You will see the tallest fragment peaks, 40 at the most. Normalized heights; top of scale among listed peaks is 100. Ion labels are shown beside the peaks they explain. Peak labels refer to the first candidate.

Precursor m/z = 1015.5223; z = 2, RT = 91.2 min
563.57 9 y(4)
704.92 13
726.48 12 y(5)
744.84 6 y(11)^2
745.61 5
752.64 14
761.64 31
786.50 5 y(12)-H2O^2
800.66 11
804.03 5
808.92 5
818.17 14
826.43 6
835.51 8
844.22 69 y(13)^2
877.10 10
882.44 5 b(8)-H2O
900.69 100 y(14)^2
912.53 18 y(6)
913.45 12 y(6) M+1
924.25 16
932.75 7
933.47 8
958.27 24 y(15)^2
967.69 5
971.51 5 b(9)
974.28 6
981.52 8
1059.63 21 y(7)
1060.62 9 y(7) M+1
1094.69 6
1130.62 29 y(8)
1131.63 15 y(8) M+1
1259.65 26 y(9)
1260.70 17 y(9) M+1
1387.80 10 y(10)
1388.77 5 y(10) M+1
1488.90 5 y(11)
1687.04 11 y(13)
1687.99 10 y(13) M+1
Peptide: DDIPTTKEAFWYRKLF (99%)
Chemical formula: C97H140N22O26
Precursor error: -0.4 ppm
Protein match: Probable asparagine synthetase [glutamine-hydrolyzing] (asn1, P78753)
Precursor neutral mass: 2029.030 Da
Order not fixed by the main ion series: P4-T5, R13-F16

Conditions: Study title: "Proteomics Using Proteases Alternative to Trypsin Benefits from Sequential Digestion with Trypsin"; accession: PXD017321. The specimen is from Schizosaccharomyces pombe OY26. Sample conditions: strain: oy26; material: whole cell lysate; extract: in-gel digest with AspN. Digested with Asp-N. Instrument: LTQ Orbitrap Elite; fragmentation: CID. Expect fragment mass errors of up to 0.5 m/z.